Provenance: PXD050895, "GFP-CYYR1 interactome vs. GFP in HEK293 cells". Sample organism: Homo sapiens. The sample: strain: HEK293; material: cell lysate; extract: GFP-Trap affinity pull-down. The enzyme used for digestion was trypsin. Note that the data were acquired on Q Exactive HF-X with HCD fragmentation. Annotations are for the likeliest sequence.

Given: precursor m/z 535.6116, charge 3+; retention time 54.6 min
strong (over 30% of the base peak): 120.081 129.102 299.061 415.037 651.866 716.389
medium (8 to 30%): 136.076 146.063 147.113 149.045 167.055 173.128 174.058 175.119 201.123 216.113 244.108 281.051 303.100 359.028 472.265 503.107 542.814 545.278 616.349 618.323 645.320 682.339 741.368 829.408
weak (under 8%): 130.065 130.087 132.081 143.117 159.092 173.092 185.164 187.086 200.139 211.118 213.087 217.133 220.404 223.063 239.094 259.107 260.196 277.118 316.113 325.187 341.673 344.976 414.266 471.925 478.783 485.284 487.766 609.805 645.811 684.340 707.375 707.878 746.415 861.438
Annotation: [(120.081, "imm F"), (146.063, "a1"), (174.058, "b1"), (175.119, "y1"), (303.100, "b2"), (414.266, "y7 2+"), (478.783, "y8 2+"), (542.814, "y9 2+"), (616.349, "y10 2+"), (651.866, "y11 2+"), (707.878, "y12-NH3 2+"), (716.389, "y12 2+")]
Possible identities:
1) (ac)-MEAFQELRKPSAR	firm, 99%
Modifications: acetylation on the N-terminus
Chemical formula: C69H113N21O21S
Theoretical neutral mass: 1603.8141 Da
Explained intensity: 28%
Cleavages seen: 7 of 12
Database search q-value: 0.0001
Protein: Chromosome alignment-maintaining phosphoprotein 1 (CHAMP1, Q96JM3)
Position in protein: 1-13
Organism: Homo sapiens
Neutral mass: 1603.813 Da
Likely also present: ARPFPDGLAEDIDKGEVSAR/4 at m/z 536.53, with b4 472.265, y6 618.323, b7 741.368, y7 746.415, y8 861.438